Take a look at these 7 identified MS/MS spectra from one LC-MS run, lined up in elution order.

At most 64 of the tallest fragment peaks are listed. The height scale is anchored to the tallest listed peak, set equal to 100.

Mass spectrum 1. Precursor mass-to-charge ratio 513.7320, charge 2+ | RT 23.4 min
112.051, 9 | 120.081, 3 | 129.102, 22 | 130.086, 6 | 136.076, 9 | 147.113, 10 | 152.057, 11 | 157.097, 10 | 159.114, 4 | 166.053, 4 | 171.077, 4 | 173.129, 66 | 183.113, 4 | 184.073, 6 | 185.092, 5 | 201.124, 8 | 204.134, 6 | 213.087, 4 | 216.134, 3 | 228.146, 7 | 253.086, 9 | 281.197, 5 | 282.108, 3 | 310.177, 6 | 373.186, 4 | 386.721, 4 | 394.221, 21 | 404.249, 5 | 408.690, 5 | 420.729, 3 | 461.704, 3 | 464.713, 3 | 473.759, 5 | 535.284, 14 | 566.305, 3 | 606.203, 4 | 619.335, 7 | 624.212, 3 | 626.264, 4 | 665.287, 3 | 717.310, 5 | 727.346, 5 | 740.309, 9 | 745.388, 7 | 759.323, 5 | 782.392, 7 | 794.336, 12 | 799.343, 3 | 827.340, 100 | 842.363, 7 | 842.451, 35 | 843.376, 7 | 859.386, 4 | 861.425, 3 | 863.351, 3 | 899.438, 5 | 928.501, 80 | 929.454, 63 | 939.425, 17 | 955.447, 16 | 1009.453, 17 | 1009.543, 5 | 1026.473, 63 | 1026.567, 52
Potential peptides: {"SPDAKFQSM[Oxidation]": "probable, 90%"}
Identified fragments: imm(F) (120.081) | a2 (157.097) | y1 (166.053) | b2 (185.092) | y2 (253.086) | b3-H2O (282.108) | y8-NH3++ (461.704) | y6 (727.346) | y8 (939.425)

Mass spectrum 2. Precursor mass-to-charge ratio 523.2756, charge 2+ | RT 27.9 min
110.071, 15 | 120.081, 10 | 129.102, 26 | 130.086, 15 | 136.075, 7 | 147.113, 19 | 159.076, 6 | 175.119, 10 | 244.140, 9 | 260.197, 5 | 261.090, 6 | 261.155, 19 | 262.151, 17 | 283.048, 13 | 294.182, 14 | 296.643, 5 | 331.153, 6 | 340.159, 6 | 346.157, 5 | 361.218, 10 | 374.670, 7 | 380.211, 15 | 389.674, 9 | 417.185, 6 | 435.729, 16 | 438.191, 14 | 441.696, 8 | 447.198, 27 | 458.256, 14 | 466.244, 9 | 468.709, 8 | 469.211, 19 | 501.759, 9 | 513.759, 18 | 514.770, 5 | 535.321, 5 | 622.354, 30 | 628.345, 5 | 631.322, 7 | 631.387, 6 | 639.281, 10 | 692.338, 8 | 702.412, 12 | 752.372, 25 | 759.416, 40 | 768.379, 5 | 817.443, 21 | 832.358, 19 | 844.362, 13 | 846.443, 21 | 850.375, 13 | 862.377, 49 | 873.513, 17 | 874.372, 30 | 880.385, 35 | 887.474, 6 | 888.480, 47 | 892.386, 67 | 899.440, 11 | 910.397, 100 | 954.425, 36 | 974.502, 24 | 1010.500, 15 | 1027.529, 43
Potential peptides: {"ASQHSGALFK": "confident, 99%"}
Identified fragments: imm(H) (110.071) | imm(F) (120.081) | y1-H2O (129.102) | y1-NH3 (130.086) | y1 (147.113) | b2 (159.076) | y2 (294.182) | y7++ (380.211) | y8-NH3++ (435.729) | precursor-NH3++ (514.770) | y5 (535.321) | y6 (622.354) | b7 (639.281) | b8 (752.372) | y7 (759.416) | y8 (887.474) | b9 (899.440) | y9 (974.502)

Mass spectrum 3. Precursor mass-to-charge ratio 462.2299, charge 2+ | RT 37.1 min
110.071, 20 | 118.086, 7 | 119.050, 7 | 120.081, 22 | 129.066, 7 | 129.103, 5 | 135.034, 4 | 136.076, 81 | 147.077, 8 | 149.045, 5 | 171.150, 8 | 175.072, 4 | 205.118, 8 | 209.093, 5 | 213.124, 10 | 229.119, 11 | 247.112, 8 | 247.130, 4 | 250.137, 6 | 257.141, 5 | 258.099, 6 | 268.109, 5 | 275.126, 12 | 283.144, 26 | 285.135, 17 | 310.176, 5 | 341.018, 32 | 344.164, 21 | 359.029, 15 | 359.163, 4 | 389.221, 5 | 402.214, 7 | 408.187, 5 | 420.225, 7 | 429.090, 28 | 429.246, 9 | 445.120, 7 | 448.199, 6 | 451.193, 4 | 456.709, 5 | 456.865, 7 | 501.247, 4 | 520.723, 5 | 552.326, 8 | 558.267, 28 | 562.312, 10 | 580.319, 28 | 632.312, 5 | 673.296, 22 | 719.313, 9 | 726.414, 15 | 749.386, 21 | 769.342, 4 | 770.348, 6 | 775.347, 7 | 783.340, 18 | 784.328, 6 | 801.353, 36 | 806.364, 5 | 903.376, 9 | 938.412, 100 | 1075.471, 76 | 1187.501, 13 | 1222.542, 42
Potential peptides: {"SSSKVGMEV": "probable, 90%"}
Identified fragments: y1 (118.086) | a2 (147.077) | b2 (175.072) | y2-H2O (229.119) | y2 (247.130) | y7 (749.386) | b8 (806.364)
Likely interfering peptide: YFHHQDGYRY (3+), giving b3 (448.199) | y3 (501.247) | y4 (558.267) | y5 (673.296) | y6 (801.353) | y7 (938.412) | y8 (1075.471) | y9 (1222.542)

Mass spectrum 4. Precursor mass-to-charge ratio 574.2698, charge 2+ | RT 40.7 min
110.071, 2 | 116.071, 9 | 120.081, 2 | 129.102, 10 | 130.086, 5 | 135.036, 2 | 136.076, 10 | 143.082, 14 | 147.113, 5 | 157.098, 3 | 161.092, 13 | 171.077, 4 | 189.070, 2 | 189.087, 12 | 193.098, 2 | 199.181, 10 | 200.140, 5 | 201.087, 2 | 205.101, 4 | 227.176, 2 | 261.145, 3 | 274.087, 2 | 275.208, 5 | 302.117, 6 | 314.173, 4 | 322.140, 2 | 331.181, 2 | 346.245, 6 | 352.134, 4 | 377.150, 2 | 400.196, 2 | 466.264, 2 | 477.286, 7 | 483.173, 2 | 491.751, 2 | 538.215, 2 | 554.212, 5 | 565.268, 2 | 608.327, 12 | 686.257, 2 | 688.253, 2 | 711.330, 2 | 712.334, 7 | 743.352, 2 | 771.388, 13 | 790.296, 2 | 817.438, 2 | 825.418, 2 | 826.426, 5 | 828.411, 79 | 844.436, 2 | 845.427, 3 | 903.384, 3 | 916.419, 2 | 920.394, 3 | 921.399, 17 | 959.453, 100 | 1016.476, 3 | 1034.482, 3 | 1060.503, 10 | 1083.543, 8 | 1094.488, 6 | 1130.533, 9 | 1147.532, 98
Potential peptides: {"STMGYMMAKK": "confident, 99%"}
Identified fragments: y1-H2O (129.102) | y1-NH3 (130.086) | imm(Y) (136.076) | y1 (147.113) | a2 (161.092) | b2-H2O (171.077) | internal-MG (189.070) | b2 (189.087) | internal-AK (200.140) | y2 (275.208) | b3-H2O (302.117) | internal-MAK (331.181) | y3 (346.245) | internal-MGY (352.134) | b4 (377.150) | y4 (477.286) | internal-MGYM (483.173) | precursor-H2O++ (565.268) | y5 (608.327) | y6 (771.388) | y7 (828.411) | y8 (959.453) | y9 (1060.503) | precursor (1147.532)

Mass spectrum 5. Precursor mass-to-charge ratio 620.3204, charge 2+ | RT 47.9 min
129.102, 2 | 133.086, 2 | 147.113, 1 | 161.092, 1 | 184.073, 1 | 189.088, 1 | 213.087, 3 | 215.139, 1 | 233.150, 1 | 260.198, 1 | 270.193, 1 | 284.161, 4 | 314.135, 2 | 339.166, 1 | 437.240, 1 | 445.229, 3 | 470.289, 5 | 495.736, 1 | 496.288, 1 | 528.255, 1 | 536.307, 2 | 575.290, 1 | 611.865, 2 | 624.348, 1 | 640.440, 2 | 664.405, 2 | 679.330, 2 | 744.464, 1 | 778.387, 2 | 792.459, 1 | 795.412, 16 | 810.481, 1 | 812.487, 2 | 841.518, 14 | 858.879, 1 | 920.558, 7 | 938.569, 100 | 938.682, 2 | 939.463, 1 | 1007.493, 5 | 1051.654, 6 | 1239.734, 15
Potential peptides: {"RLPEQGNPDTL": "probable, 90%"}
Identified fragments: y2-H2O (215.139) | y2 (233.150) | b2 (270.193) | y4 (445.229) | b9-NH3++ (495.736) | b4 (496.288) | b5 (624.348) | b7-NH3 (778.387) | b7 (795.412) | b9 (1007.493)

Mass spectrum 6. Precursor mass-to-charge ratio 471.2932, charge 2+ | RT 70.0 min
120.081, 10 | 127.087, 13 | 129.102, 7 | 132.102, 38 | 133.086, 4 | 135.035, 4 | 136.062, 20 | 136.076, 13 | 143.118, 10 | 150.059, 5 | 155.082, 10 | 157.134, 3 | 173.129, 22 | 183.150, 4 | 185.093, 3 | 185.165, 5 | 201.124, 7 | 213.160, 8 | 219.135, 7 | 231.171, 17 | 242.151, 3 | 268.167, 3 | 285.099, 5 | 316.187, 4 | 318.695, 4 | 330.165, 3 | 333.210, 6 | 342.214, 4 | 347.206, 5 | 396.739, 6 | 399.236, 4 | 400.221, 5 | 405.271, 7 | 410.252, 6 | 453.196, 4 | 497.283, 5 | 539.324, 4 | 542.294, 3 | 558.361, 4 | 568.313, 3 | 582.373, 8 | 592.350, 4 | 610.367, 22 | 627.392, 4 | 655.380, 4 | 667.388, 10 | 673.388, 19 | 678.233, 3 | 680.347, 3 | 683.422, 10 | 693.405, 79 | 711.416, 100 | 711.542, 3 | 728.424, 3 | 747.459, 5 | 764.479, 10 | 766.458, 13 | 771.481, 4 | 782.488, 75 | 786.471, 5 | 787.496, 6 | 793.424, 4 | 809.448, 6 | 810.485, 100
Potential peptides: {"GPVRSLTVL": "confident, 99%"}
Identified fragments: a2 (127.087) | y1 (132.102) | b2 (155.082) | internal-SL-CO (173.129) | internal-SL (201.124) | y2-H2O (213.160) | y2 (231.171) | b7-H2O++ (347.206) | b8-H2O++ (396.739) | b4 (410.252) | b5 (497.283) | a6 (582.373) | b6 (610.367) | a7 (683.422) | b7-H2O (693.405) | b7 (711.416) | a8 (782.488) | b8 (810.485)
Likely interfering peptide: GPLDGKVAAL (2+), giving b3 (268.167) | y6 (558.361) | b6 (568.313) | y7 (673.388) | y8 (786.471) | b9 (809.448)

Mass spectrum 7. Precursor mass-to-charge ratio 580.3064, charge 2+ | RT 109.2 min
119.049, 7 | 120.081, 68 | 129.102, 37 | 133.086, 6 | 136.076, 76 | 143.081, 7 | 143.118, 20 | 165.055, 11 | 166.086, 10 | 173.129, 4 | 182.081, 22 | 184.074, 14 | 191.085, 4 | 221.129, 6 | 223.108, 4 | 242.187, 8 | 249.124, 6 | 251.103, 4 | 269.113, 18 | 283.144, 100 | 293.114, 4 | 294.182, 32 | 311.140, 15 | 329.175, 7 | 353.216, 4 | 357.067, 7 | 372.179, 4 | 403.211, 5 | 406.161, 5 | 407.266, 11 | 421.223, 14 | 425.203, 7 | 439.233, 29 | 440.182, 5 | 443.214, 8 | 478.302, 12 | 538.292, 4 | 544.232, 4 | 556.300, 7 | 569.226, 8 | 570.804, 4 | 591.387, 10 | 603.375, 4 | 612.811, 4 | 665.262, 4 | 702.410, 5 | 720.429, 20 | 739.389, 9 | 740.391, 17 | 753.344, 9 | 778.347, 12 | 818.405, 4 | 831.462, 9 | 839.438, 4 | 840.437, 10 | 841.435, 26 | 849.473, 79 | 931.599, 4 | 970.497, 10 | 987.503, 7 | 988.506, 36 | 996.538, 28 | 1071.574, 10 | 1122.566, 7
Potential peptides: {"YFEEIALKF": "confident, 99%"}
Identified fragments: imm(F) (120.081) | imm(Y) (136.076) | y1 (166.086) | internal-LK (242.187) | a2 (283.144) | y2 (294.182) | b2 (311.140) | internal-EEI (372.179) | internal-FEE (406.161) | y3 (407.266) | b3 (440.182) | internal-EEIA (443.214) | y4 (478.302) | b4 (569.226) | y5 (591.387) | y6 (720.429) | b6 (753.344) | y7-H2O (831.462) | y7 (849.473) | y8 (996.538)

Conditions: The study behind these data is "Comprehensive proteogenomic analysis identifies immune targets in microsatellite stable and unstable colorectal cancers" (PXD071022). Sample from Homo sapiens. Conditions of this sample: material: primary tumor tissue (colon); clinical group: gastrointestinal stromal tumor; extract: HLA class I peptides (W6/32 immunoprecipitation). The analysis was done without digesting the sample with a protease. The peptides were measured on Orbitrap Ascend.